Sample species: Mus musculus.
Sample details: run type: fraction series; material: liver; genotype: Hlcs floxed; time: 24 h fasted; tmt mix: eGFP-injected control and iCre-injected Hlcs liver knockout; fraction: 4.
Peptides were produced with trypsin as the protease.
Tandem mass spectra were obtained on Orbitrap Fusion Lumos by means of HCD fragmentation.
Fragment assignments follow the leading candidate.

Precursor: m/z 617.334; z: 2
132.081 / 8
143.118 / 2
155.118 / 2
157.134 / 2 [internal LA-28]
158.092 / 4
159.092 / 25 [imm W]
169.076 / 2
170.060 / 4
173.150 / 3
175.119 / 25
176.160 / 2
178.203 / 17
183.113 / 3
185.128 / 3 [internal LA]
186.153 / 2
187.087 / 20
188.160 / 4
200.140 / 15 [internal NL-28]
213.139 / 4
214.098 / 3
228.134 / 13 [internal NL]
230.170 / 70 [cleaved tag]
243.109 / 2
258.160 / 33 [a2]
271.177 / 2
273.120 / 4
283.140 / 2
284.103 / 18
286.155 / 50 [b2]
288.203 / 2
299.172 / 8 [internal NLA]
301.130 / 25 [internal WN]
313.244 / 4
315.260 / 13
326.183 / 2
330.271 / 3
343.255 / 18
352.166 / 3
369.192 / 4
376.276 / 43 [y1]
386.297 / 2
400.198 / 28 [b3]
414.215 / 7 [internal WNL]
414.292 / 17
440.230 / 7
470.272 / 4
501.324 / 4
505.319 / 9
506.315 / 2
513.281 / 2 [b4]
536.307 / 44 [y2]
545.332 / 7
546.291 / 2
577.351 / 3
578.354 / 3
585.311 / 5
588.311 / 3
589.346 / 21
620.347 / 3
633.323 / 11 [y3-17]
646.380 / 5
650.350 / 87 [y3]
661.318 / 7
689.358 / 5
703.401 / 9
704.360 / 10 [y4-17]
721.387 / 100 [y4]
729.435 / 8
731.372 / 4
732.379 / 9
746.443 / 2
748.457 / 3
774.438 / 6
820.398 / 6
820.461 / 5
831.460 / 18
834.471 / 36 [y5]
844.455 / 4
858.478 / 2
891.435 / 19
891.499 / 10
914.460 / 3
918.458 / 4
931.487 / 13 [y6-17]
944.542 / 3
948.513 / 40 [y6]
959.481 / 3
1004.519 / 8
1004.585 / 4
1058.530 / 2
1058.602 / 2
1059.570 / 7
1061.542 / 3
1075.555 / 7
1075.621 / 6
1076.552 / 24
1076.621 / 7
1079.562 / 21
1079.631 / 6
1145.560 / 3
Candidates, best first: {"VWNLANC[+57.0215]K[+229.1629]": 0.99}
Mods: carbamidomethylation on C7 and a TMT 6/10/11-plex tag on K8; Molecular formula: C52[13C]4H89N14[15N]O14S; Calculated monoisotopic mass: 1232.6539 Da; Explained intensity: 57%; Protein's organism: Mus musculus; Stretches of unproven order: V1-W2